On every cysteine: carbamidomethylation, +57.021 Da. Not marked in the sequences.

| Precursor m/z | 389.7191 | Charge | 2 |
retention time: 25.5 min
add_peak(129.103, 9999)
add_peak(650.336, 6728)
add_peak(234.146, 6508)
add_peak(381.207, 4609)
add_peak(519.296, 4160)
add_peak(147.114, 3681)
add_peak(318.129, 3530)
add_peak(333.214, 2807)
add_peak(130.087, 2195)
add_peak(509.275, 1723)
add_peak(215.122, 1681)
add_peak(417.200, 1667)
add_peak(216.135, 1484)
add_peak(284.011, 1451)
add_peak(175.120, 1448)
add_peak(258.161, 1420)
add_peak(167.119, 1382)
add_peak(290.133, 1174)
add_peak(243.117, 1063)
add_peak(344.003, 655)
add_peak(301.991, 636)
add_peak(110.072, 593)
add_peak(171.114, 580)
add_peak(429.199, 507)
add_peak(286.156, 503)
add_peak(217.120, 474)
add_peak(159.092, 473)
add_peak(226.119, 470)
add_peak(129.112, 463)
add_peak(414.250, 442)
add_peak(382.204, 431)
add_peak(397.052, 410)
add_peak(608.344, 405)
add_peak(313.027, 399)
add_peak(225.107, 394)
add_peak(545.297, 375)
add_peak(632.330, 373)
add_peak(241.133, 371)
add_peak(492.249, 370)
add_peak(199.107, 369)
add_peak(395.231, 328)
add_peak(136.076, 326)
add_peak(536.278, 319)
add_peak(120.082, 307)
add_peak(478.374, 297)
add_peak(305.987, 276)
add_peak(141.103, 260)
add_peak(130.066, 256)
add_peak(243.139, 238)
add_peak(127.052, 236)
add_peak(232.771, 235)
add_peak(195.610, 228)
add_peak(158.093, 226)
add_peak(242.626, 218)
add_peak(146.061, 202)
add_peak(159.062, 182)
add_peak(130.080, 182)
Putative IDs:
  KMWVSK: 99%
PTMs: none
Formula: C36H59N9O8S
Share of listed intensity explained: 74%
Residues whose order the peaks leave open: none
What each peak is: 129.103 is y1-H2O, 130.087 is y1-NH3, 147.114 is y1, 159.092 is imm(W), 216.135 is y2-H2O, 217.120 is y2-NH3, 234.146 is y2, 243.117 is b2-NH3, 258.161 is internal WV-CO, 286.156 is internal WV, 290.133 is internal MW-CO, 318.129 is internal MW, 333.214 is y3, 381.207 is parent-NH3²⁺, 417.200 is internal MWV, 429.199 is b3-NH3, 519.296 is y4, 545.297 is b4, 632.330 is b5, 650.336 is y5

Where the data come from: Derived from Homo sapiens. Proteins were subjected to digestion with trypsin. Ions fragmented via HCD.